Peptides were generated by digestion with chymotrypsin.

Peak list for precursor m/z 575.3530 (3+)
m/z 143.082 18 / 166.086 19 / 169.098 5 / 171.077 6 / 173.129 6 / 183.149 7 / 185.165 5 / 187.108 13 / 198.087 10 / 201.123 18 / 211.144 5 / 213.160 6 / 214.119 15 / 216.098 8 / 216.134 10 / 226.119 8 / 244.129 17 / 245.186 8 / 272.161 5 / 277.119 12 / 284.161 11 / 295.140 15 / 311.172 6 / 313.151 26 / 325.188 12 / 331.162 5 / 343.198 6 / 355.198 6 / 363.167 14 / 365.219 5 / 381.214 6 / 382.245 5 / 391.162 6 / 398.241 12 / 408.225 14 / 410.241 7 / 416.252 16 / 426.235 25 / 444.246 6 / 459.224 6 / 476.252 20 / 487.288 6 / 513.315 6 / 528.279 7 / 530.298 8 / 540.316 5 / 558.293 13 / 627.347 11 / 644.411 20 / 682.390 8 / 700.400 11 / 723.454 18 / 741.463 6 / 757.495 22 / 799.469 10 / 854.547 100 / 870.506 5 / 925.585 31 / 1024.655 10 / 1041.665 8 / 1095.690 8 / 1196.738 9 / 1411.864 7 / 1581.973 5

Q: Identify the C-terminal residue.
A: Leucine or isoleucine, symbol L/I.

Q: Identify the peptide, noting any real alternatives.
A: AAAVSKTAVAPIERVKL
ID confidence: 99%
Could also be: none in contention

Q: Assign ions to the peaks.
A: 854.547 [y7], 925.585 [y8], 757.495 [y6], 644.411 [y5], 143.082 [b2], 723.454 [int(PIERVK)], 416.252 [int(VSKT)], 214.119 [b3], 700.400 [b8], 799.469 [b9], 1024.655 [y9], 1196.738 [y11], 1095.690 [y10], 682.390 [b8-18], 1411.864 [y13], 513.315 [int(ERVK)], 343.198 [int(TAVA)], 870.506 [b10], 1581.973 [y15], 272.161 [int(TAV)]

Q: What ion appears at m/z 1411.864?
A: You are looking at y13 at m/z 1411.864, which corresponds to the last 13 residues (SKTAVAPIERVKL), charge 1+.

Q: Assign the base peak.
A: m/z 854.547, ion y7, the last 7 residues (PIERVKL), charge 1+.

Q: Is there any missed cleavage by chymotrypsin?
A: No missed cleavages.